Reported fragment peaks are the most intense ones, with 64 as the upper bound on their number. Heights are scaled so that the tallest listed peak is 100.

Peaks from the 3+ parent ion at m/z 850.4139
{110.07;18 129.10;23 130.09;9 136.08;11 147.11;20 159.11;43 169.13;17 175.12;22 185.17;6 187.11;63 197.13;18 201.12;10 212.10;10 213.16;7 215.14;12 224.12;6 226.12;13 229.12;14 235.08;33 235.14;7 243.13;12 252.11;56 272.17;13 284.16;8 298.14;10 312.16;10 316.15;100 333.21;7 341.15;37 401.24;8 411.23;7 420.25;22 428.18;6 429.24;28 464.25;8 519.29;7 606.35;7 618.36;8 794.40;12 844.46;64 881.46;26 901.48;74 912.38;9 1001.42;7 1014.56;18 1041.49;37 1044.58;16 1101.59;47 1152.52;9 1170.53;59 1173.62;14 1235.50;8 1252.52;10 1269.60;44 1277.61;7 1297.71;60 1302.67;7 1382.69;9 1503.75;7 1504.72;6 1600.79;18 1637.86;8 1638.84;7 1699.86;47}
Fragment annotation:
175.12  y1 +R
519.29  y5
618.36  y6 +V
844.46  y8 +PE
901.48  y9 +G
1014.56  y10 +L
1101.59  y11 +S
1297.71  y13 +PV
1637.86  y16 +PQD
252.11  b2 +NH
912.38  b8
1252.52  b11 +PQD
235.08  b2-NH3
1235.50  b11-NH3
224.12  a2
284.16  int(PVS)
312.16  int(DPV)
341.15  int(PQD)
110.07  imm(H)
Putative peptide: NHNDDTSKPQDPVSLGPEVVSASR 0.90
Formula: C105H169N33O41; Cleavages seen: 10 of 23; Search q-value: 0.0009; From protein: Uncharacterized protein LOC118272939 (LOC118272939, A0A9R0ESX2); Stretches of unproven order: N1-H2, N3-K8, P9-D11, P12-V13, P17-E18, V20-S23

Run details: Organisms in this study: Spodoptera frugiperda and Trichoplusia ni. Conditions of this sample: strain: Sf21; material: cells; extract: tryptic peptides, high pH reversed-phase prefractionated; method: MaxQuant Andromeda peak list, HCD FTMS. Enzyme used for proteolysis: trypsin. Processing: isotope clusters collapsed and converted to charge 1; other peaks left as measured.